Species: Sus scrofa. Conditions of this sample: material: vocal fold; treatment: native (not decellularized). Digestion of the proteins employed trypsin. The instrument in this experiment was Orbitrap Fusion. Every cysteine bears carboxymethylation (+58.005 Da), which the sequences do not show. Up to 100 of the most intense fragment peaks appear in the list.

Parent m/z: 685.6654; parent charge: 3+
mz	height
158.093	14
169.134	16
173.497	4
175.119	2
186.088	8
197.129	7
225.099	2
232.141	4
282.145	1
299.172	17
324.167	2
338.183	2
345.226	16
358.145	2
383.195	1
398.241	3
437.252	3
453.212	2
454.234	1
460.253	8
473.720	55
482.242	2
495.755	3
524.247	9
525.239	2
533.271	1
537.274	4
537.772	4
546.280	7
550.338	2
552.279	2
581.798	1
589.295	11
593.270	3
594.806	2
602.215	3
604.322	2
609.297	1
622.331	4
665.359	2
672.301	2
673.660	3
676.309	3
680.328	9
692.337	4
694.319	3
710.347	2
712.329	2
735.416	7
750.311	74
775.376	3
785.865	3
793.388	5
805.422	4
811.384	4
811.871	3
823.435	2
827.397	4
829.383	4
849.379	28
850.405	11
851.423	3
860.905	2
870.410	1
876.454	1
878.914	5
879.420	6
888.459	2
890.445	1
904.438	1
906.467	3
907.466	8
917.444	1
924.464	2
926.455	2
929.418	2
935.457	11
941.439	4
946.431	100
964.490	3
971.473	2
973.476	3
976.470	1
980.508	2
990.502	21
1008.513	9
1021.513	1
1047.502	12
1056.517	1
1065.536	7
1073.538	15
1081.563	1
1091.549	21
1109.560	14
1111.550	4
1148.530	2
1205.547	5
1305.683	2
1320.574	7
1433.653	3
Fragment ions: [(158.093, "a2"), (169.134, "internal PV-CO"), (175.119, "y1"), (186.088, "b2"), (197.129, "internal PV"), (225.099, "internal SH"), (232.141, "y2"), (282.145, "b3-NH3"), (299.172, "b3"), (324.167, "internal VSH"), (338.183, "internal SHL"), (345.226, "y3"), (358.145, "internal PVC"), (398.241, "b4"), (437.252, "internal LVSH"), (453.212, "internal SHLD"), (454.234, "b9++"), (460.253, "y4"), (473.720, "y8++"), (495.755, "b10-H2O++"), (524.247, "y9++"), (546.280, "b11-H2O++"), (589.295, "y5"), (594.806, "b12-H2O++"), (602.215, "internal PVCED"), (604.322, "b6-H2O"), (622.331, "b6"), (735.416, "b7"), (750.311, "y6"), (785.865, "y14++"), (829.383, "y15++"), (849.379, "y7"), (878.914, "y16++"), (879.420, "y16++ iso1"), (890.445, "b9-NH3"), (907.466, "b9"), (926.455, "y17-H2O++"), (935.457, "y17++"), (946.431, "y8"), (990.502, "b10-H2O"), (1008.513, "b10"), (1081.563, "a11"), (1091.549, "b11-H2O"), (1109.560, "b11"), (1148.530, "y10"), (1205.547, "y11"), (1305.683, "b13"), (1320.574, "y12"), (1433.653, "y13")]
Sequences that fit:
#1 NALVSHLDGTTPVCEDIGR	99%
PTMs: only the fixed ones
Molecular formula: C85H139N25O32S
Calculated mass: 2053.9739 Da
Backbone bonds with an ion: 17 of 18
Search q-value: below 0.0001
Taxon: Sus scrofa
Neutral mass: 2053.974 Da
Order not fixed by the main ion series: N1-A2